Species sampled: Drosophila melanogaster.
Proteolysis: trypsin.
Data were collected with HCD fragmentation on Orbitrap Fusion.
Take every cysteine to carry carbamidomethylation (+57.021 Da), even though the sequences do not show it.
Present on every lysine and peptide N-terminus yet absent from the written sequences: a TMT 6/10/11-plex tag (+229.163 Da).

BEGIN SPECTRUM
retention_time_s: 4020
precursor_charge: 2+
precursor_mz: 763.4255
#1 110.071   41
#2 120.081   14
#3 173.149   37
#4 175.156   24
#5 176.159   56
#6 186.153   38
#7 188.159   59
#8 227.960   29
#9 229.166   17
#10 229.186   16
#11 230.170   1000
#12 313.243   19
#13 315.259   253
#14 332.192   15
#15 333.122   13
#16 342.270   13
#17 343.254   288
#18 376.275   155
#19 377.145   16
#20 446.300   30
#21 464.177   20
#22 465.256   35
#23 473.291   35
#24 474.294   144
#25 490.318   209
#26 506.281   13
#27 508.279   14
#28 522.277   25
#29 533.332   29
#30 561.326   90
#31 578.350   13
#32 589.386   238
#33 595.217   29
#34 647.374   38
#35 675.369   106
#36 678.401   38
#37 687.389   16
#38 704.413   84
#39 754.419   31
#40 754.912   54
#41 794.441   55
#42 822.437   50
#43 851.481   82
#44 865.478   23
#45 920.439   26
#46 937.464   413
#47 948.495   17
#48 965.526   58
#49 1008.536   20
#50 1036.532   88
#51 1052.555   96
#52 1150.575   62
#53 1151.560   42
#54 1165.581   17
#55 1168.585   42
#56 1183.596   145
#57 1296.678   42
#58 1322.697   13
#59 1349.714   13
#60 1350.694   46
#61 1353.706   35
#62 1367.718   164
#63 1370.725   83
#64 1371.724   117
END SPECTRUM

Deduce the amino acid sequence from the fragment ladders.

Charge 2+ and m/z 763.4255 put the neutral mass of the precursor at 1524.836 Da.

The y ions, taken from the C-terminus, build up from water plus a proton (19.018):
y1 376.275: +357.257 = K(+229.16)
y2 490.318: +114.043 = N
y3 589.386: +99.068 = V
y4 704.413: +115.027 = D
y5 851.481: +147.068 = F
y6 965.526: +114.045 = N
y7 1052.555: +87.029 = S
y8 1183.596: +131.041 = M
From the final y ion to the full peptide (MH+): 342.25 = L/I with the terminal +229.16

b ladder, starting at 1.007 for a proton, read from the N-terminus:
b1 343.254: +342.247 = L/I with the terminal +229.16
b2 474.294: +131.040 = M
b3 561.326: +87.032 = S
b4 675.369: +114.043 = N
b5 822.437: +147.068 = F
b6 937.464: +115.027 = D
b7 1036.532: +99.068 = V
b8 1150.575: +114.043 = N
Between the last b ion and the whole peptide (MH+ - H2O): 357.26 = K(+229.16)

IMSNFDVNK, calculated mass 1524.838 Da, is the peptide that was matched. The ladders do not distinguish L from I.

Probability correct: 99%
Fragment matches:
- y(1), 376.28
- y(2), 490.32
- y(3), 589.39
- y(4), 704.41
- y(5), 851.48
- y(6), 965.53
- y(7), 1052.56
- y(8), 1183.60
- b(1), 343.25
- b(2), 474.29
- b(3), 561.33
- b(4), 675.37
- b(5), 822.44
- b(6), 937.46
- b(7), 1036.53
- b(8), 1150.58
- y(2)-NH3, 473.29
- y(4)-NH3, 687.39
- y(6)-NH3, 948.50
- y(8)-H2O, 1165.58
- b(6)-NH3, 920.44
- a(1), 315.26
- a(2), 446.30
- a(3), 533.33
- a(4), 647.37
- a(5), 794.44
- a(7), 1008.54
- precursor-H2O 2+, 754.42
- precursor-NH3 2+, 754.91
- internal MSN, 333.12
- internal NFD, 377.15
- internal SNFD, 464.18
- immonium F, 120.08
- whole tag, 230.17